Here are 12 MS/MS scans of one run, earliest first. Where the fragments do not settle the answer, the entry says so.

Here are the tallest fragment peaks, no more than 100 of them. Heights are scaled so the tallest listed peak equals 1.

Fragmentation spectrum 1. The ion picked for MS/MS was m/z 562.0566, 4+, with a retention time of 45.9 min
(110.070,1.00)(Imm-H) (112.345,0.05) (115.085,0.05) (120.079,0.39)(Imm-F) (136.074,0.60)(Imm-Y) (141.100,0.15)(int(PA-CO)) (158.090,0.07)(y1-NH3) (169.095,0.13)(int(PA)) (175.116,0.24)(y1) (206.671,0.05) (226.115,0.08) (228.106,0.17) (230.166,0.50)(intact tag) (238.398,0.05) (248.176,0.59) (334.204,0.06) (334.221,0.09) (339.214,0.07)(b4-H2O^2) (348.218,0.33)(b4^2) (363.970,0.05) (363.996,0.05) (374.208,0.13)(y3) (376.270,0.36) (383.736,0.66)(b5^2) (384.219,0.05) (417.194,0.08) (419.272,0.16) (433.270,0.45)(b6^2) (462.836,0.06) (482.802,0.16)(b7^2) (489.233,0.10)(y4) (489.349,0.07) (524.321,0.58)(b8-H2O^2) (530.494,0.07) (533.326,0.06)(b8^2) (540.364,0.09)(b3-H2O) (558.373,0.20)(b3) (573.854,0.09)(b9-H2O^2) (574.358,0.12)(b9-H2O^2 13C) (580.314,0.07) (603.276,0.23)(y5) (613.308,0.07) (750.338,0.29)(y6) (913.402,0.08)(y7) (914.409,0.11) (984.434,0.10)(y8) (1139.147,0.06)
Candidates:
  [TMT6plex]-KVTHAVVTVPAYFNDAQR, high
  K[TMT6plex]VTHAVVTVPAYFNDAQR, very low
Mods: a TMT 6/10/11-plex tag on the N-terminus; Chemical formula: C99[13C]4H162N27[15N]O28; Explained intensity: 73%; Bond coverage: 13 of 17; Protein: Endoplasmic reticulum chaperone BiP (Hspa5, P20029)

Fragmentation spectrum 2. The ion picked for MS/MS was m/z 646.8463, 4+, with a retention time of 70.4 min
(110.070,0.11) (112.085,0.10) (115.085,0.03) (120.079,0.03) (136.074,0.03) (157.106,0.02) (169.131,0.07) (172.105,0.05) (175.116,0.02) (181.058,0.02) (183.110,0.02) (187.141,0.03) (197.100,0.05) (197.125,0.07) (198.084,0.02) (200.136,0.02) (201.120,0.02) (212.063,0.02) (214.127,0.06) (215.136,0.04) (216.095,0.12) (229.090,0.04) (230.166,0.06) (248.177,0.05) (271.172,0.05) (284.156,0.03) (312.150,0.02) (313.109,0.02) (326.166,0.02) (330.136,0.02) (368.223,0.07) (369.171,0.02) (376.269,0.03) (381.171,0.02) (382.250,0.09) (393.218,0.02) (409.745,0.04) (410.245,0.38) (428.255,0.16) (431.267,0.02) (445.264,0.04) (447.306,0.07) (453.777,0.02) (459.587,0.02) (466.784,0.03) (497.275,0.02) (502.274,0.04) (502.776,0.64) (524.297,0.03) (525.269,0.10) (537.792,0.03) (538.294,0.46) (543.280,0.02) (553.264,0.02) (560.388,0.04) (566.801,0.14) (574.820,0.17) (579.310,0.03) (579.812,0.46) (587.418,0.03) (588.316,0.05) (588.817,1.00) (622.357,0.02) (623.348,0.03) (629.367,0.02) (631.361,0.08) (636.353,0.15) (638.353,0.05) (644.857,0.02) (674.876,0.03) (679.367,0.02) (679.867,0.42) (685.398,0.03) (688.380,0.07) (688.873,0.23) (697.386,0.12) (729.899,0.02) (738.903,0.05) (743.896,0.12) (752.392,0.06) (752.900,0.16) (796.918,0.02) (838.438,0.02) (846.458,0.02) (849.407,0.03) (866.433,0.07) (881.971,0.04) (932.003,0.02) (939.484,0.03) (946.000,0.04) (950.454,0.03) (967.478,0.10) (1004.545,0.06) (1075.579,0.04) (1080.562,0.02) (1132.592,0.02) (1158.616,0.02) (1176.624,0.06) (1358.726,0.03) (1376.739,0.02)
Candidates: no reliable match

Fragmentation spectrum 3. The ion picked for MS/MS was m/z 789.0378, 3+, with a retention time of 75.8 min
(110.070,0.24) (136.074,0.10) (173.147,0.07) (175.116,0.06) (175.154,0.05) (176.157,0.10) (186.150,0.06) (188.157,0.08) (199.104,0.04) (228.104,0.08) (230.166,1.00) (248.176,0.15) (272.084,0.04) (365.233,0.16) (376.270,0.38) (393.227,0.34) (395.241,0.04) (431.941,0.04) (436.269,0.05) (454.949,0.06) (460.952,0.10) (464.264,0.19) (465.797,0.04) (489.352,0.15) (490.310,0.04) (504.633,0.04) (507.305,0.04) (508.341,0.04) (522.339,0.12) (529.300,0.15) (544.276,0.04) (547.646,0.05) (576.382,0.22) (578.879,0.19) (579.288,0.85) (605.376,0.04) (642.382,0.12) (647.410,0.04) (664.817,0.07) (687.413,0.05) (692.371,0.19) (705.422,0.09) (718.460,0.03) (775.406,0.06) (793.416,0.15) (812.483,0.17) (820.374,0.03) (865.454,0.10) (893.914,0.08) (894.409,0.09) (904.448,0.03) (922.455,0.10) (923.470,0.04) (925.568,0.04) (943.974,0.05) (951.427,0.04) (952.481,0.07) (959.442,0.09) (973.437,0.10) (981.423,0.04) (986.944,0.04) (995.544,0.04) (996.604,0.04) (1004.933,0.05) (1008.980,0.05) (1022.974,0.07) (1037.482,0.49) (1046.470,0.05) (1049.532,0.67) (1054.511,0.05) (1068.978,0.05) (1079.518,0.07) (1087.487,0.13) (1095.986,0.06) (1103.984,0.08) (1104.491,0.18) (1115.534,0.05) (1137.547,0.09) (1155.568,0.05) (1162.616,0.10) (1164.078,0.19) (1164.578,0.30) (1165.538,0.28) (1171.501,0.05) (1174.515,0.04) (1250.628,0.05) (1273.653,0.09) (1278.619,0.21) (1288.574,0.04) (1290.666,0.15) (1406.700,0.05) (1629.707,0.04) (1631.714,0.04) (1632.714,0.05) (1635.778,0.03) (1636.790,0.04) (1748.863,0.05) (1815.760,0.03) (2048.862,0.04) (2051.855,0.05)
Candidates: unknown

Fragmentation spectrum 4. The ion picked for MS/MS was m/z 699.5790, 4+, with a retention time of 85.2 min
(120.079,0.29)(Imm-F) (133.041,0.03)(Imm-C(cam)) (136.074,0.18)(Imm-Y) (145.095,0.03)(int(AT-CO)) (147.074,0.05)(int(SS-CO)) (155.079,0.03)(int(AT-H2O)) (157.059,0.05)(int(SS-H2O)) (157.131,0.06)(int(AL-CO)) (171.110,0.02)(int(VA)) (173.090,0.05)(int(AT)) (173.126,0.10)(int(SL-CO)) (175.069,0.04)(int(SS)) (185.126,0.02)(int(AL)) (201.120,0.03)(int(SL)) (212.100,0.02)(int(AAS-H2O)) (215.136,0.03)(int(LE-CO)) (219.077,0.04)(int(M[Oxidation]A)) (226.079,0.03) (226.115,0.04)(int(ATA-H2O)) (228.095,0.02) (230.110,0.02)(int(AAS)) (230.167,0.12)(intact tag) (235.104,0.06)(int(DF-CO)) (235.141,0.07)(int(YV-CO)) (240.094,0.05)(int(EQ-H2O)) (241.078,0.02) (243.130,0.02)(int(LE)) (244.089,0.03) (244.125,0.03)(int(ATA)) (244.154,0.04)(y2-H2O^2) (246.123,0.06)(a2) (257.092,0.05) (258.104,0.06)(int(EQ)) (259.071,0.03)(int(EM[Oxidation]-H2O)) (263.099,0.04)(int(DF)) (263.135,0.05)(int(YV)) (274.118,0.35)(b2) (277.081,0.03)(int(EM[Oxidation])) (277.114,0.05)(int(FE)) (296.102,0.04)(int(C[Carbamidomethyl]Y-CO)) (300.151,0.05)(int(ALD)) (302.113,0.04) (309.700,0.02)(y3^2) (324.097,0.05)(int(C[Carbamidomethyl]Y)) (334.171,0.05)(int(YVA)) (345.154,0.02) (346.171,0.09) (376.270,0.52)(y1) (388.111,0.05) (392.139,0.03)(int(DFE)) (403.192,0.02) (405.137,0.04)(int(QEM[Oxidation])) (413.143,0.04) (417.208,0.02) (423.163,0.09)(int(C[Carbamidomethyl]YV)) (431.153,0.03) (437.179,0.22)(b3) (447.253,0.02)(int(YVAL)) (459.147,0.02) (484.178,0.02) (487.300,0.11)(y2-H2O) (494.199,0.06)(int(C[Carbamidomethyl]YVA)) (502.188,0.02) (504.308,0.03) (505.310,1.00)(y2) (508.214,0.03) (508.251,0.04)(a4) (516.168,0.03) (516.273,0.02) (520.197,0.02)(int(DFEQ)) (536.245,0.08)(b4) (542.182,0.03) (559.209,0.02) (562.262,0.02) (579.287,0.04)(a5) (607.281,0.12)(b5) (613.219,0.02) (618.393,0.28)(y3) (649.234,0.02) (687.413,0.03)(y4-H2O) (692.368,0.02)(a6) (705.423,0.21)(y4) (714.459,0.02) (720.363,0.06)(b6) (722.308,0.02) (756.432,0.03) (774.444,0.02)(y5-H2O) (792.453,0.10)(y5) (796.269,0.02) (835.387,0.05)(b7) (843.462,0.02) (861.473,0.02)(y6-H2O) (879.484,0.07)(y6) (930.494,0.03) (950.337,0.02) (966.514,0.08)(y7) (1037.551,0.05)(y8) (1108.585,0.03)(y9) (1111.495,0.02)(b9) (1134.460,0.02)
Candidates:
  LC[Carbamidomethyl]YVALDFEQEM[Oxidation]ATAASSSSLEK[TMT6plex], very high
Mods: carbamidomethylation on C2, oxidation on M12 and a TMT 6/10/11-plex tag on K23; Chemical formula: C117[13C]4H192N27[15N]O43S2; Explained intensity: 86%; Bond coverage: 16 of 22

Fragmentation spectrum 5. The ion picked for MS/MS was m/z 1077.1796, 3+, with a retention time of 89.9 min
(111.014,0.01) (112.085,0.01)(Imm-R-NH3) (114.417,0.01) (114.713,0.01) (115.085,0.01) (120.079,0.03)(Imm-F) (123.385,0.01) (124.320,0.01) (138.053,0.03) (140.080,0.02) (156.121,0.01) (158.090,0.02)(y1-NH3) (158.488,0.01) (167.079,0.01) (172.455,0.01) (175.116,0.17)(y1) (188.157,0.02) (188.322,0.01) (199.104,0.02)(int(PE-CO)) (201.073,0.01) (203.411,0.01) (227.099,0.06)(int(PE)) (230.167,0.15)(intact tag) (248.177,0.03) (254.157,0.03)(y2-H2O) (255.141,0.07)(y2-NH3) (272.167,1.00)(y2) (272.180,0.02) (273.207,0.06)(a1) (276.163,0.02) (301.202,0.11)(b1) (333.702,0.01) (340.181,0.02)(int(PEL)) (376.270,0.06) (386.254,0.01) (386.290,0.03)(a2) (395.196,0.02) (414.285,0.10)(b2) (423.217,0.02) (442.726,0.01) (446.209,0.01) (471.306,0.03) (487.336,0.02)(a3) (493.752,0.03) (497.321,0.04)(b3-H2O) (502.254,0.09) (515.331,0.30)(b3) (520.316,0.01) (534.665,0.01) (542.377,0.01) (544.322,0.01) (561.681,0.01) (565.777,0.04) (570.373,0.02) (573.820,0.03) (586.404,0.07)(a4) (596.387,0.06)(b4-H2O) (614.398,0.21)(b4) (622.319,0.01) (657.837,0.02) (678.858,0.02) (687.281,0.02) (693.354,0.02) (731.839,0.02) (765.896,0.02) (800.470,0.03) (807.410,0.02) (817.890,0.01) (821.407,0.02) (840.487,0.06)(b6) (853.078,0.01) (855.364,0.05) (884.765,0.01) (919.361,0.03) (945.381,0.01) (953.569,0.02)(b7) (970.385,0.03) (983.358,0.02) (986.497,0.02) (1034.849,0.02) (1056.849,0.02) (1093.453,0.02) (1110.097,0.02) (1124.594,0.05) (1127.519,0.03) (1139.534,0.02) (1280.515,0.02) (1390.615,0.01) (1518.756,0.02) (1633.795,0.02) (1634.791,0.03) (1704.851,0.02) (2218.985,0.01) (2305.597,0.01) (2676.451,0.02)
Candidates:
  [TMT6plex]-ALTVPELTQQM[Oxidation]FDSK[TMT6plex]N[Deamidated]MMAAC[Carbamidomethyl]DPR, very low
  [TMT6plex]-ALTVPELTQQ[Deamidated]M[Oxidation]FDSK[TMT6plex]NMMAAC[Carbamidomethyl]DPR, very low
  [TMT6plex]-ALTVPELTQ[Deamidated]QM[Oxidation]FDSK[TMT6plex]NMMAAC[Carbamidomethyl]DPR, very low
  [TMT6plex]-ALTVPELTQQMFDSK[TMT6plex]NMM[Oxidation]AAC[Carbamidomethyl]DPR at M+1, very low

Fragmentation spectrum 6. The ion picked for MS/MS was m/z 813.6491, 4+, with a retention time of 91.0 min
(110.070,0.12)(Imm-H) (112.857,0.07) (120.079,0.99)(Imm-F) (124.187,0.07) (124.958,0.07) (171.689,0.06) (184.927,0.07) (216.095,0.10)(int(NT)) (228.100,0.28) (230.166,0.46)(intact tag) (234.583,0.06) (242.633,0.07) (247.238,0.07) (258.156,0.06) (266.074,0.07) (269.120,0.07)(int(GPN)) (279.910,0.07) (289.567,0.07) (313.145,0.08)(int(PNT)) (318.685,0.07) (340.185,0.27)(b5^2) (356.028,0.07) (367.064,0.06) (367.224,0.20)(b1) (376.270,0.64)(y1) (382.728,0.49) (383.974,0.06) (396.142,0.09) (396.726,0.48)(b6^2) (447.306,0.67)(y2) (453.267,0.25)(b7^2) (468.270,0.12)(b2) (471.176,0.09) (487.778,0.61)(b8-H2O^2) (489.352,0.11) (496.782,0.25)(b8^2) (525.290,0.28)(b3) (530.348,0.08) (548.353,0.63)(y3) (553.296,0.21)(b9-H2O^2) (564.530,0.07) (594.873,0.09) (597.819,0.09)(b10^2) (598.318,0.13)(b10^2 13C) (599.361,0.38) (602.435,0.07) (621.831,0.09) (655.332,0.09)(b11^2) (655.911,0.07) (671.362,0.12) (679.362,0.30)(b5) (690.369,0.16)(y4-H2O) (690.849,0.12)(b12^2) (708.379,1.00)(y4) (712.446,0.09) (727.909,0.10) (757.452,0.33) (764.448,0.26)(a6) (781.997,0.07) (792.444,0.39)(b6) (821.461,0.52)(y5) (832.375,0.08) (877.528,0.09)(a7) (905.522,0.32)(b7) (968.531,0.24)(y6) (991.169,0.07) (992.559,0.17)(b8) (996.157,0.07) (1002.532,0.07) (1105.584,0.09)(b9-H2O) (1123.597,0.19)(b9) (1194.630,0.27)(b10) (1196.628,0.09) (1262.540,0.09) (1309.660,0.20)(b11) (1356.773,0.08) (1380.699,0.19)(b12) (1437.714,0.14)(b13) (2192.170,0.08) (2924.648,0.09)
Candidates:
  [TMT6plex]-HTGPGILSMAN[Deamidated]AGPNTN[Deamidated]GSQFFIC[Carbamidomethyl]TAK[TMT6plex], moderate
  [TMT6plex]-HTGPGILSMAN[Deamidated]AGPN[Deamidated]TNGSQFFIC[Carbamidomethyl]TAK[TMT6plex], very low
Protein: Peptidyl-prolyl cis-trans isomerase A (Ppia, P17742)

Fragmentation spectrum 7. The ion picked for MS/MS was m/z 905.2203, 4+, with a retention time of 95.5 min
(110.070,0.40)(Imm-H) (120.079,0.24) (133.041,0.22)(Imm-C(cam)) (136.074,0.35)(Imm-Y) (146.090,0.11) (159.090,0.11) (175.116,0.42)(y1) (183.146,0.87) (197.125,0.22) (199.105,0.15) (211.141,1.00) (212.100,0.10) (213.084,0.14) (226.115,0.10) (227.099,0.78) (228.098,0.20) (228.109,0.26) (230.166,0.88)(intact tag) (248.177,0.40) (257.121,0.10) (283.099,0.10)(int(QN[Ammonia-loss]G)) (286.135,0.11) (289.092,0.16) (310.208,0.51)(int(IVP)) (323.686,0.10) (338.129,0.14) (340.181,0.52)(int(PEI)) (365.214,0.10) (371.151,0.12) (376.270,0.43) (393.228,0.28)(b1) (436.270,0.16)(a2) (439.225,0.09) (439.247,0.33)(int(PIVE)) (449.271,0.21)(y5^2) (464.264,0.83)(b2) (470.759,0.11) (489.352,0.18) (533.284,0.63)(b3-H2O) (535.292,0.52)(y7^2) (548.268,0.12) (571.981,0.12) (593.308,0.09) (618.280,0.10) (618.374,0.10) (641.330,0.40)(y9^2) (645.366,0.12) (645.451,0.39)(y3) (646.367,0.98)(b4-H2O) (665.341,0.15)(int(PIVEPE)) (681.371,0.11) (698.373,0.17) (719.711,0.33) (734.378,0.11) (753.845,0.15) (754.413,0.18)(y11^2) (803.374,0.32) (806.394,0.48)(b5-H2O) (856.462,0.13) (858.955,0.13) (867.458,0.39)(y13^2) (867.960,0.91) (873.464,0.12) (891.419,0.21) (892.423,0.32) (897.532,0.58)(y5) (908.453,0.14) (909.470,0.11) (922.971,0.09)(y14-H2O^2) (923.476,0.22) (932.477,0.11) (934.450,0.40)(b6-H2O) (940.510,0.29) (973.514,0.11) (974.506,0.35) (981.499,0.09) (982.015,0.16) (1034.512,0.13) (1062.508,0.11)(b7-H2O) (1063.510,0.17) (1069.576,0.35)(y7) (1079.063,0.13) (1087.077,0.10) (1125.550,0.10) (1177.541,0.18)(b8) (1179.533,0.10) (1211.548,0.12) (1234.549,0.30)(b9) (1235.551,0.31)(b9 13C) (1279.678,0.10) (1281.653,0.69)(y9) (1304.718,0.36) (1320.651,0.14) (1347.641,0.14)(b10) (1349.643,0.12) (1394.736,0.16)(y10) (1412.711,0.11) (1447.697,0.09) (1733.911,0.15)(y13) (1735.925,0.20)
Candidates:
  [TMT6plex]-YASIC[Carbamidomethyl]QQN[Ammonia-loss]GIVPIVEPEILPDGDHDLK[TMT6plex]R, very low
  [TMT6plex]-YASIC[Carbamidomethyl]QQ[Ammonia-loss]NGIVPIVEPEILPDGDHDLK[TMT6plex]R, very low
  [TMT6plex]-YASIC[Carbamidomethyl]Q[Ammonia-loss]QNGIVPIVEPEILPDGDHDLK[TMT6plex]R, very low

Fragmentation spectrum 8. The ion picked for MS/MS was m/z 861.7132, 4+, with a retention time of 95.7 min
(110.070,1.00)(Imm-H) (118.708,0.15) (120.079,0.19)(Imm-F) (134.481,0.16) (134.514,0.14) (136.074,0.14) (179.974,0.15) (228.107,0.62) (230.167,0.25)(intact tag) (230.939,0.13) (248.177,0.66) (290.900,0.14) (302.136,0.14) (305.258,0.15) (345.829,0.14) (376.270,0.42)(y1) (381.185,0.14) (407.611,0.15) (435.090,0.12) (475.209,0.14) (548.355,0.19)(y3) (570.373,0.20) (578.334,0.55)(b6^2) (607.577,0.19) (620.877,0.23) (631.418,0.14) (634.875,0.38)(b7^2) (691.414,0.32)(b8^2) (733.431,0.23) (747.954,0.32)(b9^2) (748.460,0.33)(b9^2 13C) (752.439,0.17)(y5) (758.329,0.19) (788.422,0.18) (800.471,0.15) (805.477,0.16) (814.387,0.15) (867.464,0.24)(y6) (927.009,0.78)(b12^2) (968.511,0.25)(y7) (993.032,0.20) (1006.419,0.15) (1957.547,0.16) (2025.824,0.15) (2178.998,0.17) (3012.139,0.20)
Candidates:
  [TMT6plex]-DLK[TMT6plex]PENILLNEDMHIQITDFGTAK[TMT6plex] at M+1, low
  [TMT6plex]-DLK[TMT6plex]PENILLN[Deamidated]EDMHIQITDFGTAK[TMT6plex], very low
  [TMT6plex]-DLK[TMT6plex]PENILLNEDMHIQ[Deamidated]ITDFGTAK[TMT6plex], very low

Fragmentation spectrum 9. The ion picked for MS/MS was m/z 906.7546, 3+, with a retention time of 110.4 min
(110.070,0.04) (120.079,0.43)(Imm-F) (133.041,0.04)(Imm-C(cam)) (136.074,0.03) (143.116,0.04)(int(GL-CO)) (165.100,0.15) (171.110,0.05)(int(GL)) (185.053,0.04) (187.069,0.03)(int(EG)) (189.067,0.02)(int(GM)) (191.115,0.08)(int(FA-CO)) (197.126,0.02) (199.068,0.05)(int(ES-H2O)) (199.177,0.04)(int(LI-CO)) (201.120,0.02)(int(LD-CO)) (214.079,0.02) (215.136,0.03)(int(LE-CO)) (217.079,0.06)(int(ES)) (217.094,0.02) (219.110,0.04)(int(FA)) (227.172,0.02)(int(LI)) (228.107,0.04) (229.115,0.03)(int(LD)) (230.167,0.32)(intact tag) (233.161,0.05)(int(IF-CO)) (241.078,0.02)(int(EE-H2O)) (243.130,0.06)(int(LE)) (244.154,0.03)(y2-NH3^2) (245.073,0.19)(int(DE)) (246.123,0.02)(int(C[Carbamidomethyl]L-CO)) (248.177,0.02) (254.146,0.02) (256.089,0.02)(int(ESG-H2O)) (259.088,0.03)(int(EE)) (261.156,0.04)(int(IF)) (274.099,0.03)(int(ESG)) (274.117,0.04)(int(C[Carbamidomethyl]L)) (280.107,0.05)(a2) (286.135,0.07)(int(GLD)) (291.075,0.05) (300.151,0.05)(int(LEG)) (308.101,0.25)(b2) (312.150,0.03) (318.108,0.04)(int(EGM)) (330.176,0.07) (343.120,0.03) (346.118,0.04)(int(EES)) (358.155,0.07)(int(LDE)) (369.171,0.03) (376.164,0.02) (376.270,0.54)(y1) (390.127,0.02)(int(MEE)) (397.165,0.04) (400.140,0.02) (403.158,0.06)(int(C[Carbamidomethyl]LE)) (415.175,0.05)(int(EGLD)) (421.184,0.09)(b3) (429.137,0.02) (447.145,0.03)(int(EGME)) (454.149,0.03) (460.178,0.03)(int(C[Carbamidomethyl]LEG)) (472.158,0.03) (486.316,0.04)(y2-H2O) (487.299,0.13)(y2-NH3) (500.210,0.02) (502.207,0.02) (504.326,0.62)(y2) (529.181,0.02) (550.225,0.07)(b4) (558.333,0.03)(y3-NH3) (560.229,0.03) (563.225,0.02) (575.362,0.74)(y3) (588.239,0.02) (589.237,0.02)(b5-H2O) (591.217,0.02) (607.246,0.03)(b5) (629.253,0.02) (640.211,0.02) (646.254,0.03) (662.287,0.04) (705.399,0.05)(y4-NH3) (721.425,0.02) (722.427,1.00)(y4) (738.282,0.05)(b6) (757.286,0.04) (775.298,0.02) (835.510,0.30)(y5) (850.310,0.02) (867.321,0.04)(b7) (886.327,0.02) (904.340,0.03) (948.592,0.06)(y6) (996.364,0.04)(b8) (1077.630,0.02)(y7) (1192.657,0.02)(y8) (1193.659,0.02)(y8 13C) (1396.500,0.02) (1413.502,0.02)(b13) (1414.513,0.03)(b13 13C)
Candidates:
  FC[Carbamidomethyl]LEGMEESGSEGLDELIFAQK[TMT6plex], very high
Mods: carbamidomethylation on C2 and a TMT 6/10/11-plex tag on K22; Chemical formula: C115[13C]4H185N26[15N]O41S2; Explained intensity: 85%; Bond coverage: 16 of 21; Protein: Cytosolic non-specific dipeptidase (Cndp2, Q9D1A2)

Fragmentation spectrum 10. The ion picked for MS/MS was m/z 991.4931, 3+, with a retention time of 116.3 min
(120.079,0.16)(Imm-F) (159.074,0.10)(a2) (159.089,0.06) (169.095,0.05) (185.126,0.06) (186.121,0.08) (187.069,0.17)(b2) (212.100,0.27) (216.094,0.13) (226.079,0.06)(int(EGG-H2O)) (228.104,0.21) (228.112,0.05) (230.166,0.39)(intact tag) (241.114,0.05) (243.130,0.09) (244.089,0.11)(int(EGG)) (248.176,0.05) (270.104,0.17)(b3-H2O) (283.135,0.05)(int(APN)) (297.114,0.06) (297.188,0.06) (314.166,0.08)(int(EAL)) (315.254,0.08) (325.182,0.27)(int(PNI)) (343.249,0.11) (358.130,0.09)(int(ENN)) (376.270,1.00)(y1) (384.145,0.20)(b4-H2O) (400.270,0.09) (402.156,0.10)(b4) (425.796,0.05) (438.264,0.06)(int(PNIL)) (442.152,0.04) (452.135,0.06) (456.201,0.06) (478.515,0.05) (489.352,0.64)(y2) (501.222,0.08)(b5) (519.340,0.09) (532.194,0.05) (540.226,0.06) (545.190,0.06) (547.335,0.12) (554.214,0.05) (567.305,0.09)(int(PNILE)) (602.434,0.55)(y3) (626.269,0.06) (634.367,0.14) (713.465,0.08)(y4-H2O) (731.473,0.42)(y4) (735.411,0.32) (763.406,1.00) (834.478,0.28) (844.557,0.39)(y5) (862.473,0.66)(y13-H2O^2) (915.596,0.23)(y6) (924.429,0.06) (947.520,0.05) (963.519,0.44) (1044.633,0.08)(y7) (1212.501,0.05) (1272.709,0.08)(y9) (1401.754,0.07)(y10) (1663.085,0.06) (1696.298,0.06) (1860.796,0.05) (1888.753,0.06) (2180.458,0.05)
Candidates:
  DATNVGDEGGFAPNILENNEALELLK[TMT6plex], high
Mods: a TMT 6/10/11-plex tag on K26; Chemical formula: C126[13C]4H207N32[15N]O46; Explained intensity: 57%; Bond coverage: 12 of 25; Protein: Beta-enolase (Eno3, P21550)

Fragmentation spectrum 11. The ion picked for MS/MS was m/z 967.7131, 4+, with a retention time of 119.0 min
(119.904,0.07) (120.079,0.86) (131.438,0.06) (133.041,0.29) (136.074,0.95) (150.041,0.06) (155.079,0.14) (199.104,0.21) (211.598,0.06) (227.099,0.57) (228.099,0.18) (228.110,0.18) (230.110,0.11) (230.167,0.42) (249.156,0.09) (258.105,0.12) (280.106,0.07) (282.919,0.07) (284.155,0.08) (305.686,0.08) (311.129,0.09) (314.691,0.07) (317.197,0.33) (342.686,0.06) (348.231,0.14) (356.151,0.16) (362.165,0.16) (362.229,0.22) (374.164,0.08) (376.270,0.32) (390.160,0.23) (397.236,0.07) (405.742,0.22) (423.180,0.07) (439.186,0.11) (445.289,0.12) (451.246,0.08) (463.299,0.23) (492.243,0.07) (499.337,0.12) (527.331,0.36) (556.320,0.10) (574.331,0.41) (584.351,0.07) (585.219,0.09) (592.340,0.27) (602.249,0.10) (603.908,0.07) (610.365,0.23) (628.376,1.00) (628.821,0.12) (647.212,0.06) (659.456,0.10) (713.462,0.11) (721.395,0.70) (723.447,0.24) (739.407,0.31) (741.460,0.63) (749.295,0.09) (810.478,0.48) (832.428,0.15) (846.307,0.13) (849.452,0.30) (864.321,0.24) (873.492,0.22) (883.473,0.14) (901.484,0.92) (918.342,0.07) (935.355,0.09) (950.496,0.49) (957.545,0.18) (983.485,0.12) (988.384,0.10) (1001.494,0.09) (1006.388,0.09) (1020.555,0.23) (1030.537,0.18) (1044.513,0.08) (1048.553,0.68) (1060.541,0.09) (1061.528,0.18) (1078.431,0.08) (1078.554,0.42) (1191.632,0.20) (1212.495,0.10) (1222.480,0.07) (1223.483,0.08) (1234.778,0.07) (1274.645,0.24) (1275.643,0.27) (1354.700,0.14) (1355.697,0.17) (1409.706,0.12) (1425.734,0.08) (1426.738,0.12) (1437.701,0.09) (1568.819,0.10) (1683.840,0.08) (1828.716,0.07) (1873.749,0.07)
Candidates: unidentified

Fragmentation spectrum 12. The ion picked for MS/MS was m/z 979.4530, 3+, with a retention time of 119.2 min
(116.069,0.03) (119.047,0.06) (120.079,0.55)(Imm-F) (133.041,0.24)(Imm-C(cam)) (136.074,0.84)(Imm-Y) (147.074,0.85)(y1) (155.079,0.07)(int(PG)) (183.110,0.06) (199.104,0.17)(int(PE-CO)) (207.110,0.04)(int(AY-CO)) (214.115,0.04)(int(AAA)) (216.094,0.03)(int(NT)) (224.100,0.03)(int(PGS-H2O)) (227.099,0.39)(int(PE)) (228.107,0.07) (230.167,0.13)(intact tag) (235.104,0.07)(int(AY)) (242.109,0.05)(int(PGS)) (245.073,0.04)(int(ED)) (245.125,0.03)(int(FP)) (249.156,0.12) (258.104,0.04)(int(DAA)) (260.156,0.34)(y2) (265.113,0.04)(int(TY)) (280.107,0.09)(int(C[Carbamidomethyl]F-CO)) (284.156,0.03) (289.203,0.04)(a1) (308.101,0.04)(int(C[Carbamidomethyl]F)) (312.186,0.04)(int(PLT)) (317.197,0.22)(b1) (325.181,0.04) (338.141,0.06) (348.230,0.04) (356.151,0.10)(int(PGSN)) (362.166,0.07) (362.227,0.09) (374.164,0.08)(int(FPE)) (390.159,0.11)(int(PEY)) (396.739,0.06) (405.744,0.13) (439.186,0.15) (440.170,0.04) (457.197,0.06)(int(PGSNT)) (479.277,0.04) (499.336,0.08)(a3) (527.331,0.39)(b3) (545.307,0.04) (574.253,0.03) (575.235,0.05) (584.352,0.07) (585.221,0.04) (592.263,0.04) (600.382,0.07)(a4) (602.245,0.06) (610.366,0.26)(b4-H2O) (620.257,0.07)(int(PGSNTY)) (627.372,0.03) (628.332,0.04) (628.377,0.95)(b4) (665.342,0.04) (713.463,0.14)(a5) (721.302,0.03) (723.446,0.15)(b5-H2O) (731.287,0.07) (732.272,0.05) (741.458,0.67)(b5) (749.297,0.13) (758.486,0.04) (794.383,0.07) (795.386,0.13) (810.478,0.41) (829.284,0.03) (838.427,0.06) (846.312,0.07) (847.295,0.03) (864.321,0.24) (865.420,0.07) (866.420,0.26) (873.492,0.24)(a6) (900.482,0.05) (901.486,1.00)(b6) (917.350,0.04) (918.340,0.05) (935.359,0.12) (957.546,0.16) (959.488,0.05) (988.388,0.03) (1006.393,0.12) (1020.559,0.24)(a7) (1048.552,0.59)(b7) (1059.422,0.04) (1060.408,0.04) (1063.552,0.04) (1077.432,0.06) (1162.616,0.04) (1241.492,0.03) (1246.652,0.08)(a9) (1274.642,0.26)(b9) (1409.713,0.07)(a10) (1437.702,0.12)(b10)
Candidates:
  [TMT6plex]-SPLTIC[Carbamidomethyl]FPEYPGSNTYEDAAAYIQ, high
Mods: a TMT 6/10/11-plex tag on the N-terminus and carbamidomethylation on C6; Chemical formula: C130[13C]4H195N28[15N]O43S; Explained intensity: 71%; Bond coverage: 10 of 23; Protein: Guanine nucleotide-binding protein G(o) subunit alpha (Gnao1, P18872)

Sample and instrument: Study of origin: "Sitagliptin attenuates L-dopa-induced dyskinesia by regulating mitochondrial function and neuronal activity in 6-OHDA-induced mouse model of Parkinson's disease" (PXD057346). Organism: Mus musculus. Striatal proteins digested on S-Trap with trypsin/LysC, TMT 11-plex labelled, pooled, high-pH reversed-phase fractionated into 24 fractions; nanoLC on C18 with Orbitrap Exploris 240 plus FAIMS Pro (CV -45/-60), HCD MS/MS. Conditions of this sample: run type: fraction series; material: striatum; mixed conditions: vehicle + L-dopa and sitagliptin + L-dopa; fraction: fraction 09. The proteins were cleaved with trypsin. Instrument and fragmentation method: Orbitrap Exploris 240, HCD.